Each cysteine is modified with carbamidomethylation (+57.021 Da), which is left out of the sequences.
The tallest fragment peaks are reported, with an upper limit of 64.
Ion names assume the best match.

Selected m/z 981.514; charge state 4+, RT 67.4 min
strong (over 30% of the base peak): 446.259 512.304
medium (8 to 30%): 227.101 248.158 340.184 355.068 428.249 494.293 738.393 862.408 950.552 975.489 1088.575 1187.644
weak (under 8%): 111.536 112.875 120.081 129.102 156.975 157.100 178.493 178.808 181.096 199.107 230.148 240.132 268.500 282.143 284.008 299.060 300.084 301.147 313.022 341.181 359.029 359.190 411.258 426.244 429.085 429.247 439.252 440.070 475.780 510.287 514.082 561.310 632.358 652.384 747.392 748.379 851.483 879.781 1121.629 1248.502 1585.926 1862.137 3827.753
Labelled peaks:
mz,ion
248.158,y2 +TK
446.259,y4 +PT
632.358,y6 +SV
862.408,y8 +DD
975.489,y9 +I
1088.575,y10 +L
1187.644,y11 +V
129.102,y1-H2O
230.148,y2-H2O
428.249,y4-H2O
282.143,b3-H2O
181.096,TP-H2O internal
199.107,TP internal
227.101,PE internal
340.184,PEI internal
359.190,GSLT internal
439.252,PEIV internal
Ranking: {"(ac)-LGSLTPEIVSTPSSPEEEDKSILNAVVLIDDSVPTTK": "low"}
Observed mass: 3922.027 Da

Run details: The sample was sourced from Homo sapiens. The protein sample was treated with trypsin for digestion. Spectra were acquired by HCD fragmentation.